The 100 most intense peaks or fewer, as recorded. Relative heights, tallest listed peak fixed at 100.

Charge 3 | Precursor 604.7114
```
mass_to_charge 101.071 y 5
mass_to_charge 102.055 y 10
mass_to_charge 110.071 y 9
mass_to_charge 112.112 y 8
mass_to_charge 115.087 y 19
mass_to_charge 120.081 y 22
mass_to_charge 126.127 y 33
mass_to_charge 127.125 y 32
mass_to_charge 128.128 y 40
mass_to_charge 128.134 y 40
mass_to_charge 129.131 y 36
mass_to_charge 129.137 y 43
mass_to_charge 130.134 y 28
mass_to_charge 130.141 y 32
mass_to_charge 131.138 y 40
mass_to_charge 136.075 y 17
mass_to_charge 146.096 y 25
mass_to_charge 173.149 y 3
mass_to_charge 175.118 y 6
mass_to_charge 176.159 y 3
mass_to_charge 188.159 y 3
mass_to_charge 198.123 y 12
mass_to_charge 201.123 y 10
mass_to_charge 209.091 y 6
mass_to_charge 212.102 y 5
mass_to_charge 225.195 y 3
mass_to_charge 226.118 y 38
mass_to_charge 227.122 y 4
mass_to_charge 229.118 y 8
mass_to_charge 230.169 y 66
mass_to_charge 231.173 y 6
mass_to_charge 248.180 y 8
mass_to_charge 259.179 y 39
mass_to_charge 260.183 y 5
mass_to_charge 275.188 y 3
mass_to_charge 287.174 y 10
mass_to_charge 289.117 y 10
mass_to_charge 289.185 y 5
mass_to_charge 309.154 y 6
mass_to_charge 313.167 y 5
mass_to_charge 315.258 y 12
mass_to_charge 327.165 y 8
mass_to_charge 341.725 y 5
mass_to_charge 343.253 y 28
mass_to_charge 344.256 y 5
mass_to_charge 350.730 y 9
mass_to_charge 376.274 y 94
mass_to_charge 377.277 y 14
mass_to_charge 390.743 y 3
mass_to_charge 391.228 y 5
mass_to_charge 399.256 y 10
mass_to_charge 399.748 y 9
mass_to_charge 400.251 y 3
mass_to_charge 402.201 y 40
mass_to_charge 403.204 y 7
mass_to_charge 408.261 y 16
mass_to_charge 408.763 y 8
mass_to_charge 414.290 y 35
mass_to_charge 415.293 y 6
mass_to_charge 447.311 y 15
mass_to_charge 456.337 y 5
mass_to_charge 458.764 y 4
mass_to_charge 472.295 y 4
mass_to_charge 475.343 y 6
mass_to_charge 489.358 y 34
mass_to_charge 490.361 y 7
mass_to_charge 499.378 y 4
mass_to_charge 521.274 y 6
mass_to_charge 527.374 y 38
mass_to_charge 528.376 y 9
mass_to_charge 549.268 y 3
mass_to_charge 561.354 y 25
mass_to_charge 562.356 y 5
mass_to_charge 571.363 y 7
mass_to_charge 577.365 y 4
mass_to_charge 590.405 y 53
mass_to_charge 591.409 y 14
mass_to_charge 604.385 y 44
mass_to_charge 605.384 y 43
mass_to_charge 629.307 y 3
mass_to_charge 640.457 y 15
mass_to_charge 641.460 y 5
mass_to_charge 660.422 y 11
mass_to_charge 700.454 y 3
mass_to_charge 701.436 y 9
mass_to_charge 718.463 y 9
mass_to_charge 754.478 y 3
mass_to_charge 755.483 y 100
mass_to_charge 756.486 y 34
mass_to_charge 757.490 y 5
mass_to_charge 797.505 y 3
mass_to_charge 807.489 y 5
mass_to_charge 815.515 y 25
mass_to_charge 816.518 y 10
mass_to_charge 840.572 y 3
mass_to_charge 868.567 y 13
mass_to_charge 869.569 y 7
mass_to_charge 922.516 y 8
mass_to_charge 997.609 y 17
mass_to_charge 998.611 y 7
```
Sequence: (tmt)-IAILDIEPQTLK(tmt)
ID confidence: 0.99
Modified residues: a TMT 6/10/11-plex tag on the N-terminus and a TMT 6/10/11-plex tag on K12; Monoisotopic mass: 1811.1174 Da; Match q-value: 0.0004; Precursor neutral mass: 1811.112 Da; Order taken from the database: none
Explained peaks: 101.071: imm. Q; 102.055: imm. E; 126.127: tag reporter; 127.125: tag reporter; 128.128: tag reporter; 128.134: tag reporter; 129.131: tag reporter; 129.137: tag reporter; 130.134: tag reporter; 130.141: tag reporter; 131.138: tag reporter; 198.123: internal-PQ-CO; 201.123: internal-LD-CO; 226.118: internal-PQ; 227.122: internal-PQ isotope; 229.118: internal-LD; 230.169: intact tag; 231.173: intact tag isotope; 309.154: internal-PQT-H2O; 315.258: a1+; 327.165: internal-PQT; 343.253: b1+; 344.256: b1+ isotope; 350.730: y4-H2O++; 376.274: y1+; 377.277: y1+ isotope; 399.256: y5-H2O++; 399.748: y5-NH3++; 400.251: y5-NH3++ isotope; 408.261: y5++; 408.763: y5++ isotope; 414.290: b2+; 415.293: b2+ isotope; 489.358: y2+; 490.361: y2+ isotope; 499.378: a3+; 527.374: b3+; 528.376: b3+ isotope; 590.405: y3+; 591.409: y3+ isotope; 640.457: b4+; 641.460: b4+ isotope; 700.454: y4-H2O+; 701.436: y4-NH3+; 718.463: y4+; 755.483: b5+; 756.486: b5+ isotope; 757.490: b5+ 2nd isotope; 797.505: y5-H2O+; 815.515: y5+; 816.518: y5+ isotope; 840.572: a6+; 868.567: b6+; 869.569: b6+ isotope; 997.609: b7+; 998.611: b7+ isotope

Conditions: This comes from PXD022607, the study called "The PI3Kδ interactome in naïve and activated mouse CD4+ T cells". Sample source (organism): Mus musculus. Peptides were produced with trypsin as the protease. Spectra from Q Exactive Plus, fragmentation method HCD.